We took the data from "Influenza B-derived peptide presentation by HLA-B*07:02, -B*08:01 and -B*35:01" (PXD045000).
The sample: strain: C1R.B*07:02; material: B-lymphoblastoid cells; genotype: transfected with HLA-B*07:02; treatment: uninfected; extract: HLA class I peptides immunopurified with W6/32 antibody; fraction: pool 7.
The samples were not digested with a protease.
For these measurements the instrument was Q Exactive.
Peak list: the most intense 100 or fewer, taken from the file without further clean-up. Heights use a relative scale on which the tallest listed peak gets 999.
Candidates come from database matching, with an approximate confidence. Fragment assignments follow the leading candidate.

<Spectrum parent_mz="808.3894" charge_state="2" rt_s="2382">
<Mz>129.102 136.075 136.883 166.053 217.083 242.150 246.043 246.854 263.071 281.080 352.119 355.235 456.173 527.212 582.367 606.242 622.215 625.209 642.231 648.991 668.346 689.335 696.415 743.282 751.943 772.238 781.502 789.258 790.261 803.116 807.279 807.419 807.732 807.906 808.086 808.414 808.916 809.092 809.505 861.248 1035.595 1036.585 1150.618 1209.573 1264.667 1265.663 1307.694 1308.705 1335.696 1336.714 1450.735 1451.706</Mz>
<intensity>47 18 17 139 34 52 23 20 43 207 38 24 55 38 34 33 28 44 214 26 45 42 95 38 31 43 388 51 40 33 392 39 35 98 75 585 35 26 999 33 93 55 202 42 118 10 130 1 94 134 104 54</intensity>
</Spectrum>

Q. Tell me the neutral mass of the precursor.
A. 1614.764 Da, from (m/z − 1.00728) × 2.

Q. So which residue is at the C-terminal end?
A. It is methionine (M).

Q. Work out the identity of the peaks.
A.
- 166.053: y1
- 217.083: y2-CH4SO
- 242.150: b3
- 263.071: y2-H2O
- 281.080: y2
- 352.119: y3
- 355.235: b4
- 456.173: int PEDN
- 527.212: int PEDNA
- 582.367: b6
- 668.346: b13^2
- 696.415: b7
- 743.282: y7-CH4SO
- 789.258: y7-H2O
- 790.261: y7-H2O M+1
- 1035.595: b10
- 1150.618: b11
- 1264.667: b12
- 1265.663: b12 M+1
- 1335.696: b13
- 1450.735: b14

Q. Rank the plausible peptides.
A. {"AGILARNIPEDNADM[+15.9949]": 0.99}

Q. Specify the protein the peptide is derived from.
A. Bifunctional purine biosynthesis protein ATIC (ATIC, P31939), residues 74 to 88.

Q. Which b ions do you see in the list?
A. b3, b4, b6, b7, b10, b11, b12, b13 and b14.

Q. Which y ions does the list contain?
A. y1, y2 and y3.

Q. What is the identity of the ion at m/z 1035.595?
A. The ion observed at m/z 1035.595 is b10. It represents the first 10 residues (AGILARNIPE), charge 1+.